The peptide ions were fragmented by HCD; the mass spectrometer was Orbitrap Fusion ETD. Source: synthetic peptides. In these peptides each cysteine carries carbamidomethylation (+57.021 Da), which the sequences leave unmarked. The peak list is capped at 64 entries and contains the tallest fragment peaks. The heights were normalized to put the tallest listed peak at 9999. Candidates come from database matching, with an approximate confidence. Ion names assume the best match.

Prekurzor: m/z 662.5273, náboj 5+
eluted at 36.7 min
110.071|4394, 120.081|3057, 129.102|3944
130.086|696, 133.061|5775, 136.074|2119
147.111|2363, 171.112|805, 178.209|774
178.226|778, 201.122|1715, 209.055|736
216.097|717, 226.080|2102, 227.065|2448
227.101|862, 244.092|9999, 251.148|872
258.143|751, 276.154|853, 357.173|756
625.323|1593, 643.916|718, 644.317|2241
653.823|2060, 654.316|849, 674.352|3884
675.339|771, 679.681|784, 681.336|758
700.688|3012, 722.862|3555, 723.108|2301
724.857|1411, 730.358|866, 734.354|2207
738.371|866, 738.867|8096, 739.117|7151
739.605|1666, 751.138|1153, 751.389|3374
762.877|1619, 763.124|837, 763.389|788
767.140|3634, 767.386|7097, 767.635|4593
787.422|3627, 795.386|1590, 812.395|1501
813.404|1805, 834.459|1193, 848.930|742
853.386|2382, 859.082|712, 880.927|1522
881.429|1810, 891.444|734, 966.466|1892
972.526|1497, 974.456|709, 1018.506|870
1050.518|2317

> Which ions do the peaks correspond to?
y1 +K = 147.111, y2 +E = 276.154, y6 = 674.352, y7 +I = 787.422, y9 +GK = 972.526, y13²⁺ = 738.867, y14²⁺ +M[Oxidation] = 812.395, y15²⁺ +H = 880.927, y16³⁺ +L = 625.323, y18²⁺ +PE = 1050.518, y18³⁺ = 700.688, y19³⁺ +L = 738.371, b2 +DQ = 244.092, b3 +L = 357.173, b12²⁺ = 653.823, y1-H2O = 129.102, y1-NH3 = 130.086, y2-H2O = 258.143, y13-NH3²⁺ = 730.358, y15-CH4SO²⁺ = 848.930, b2-H2O = 226.080, b2-NH3 = 227.065, a2 = 216.097, LG internal = 171.112, PE internal = 227.101, HL internal = 251.148, imm. H = 110.071, imm. F = 120.081, b12²⁺ 13C = 654.316, y15²⁺ 13C = 881.429

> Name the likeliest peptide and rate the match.
#1 DQLGSSFHSHLPELHM[Oxidation]FQTQGKIGNQVEK (near certain, 99%)

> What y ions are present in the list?
y1, y2, y6, y7, y9, y13, y14, y15, y16, y18 and y19.

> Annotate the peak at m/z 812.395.
The identity of the m/z 812.395 peak is y14²⁺: the last 14 residues (MFQTQGKIGNQVEK), charge 2+.

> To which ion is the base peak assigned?
The annotation at m/z 244.092 is b2, which stands for the first 2 residues (DQ), charge 1+.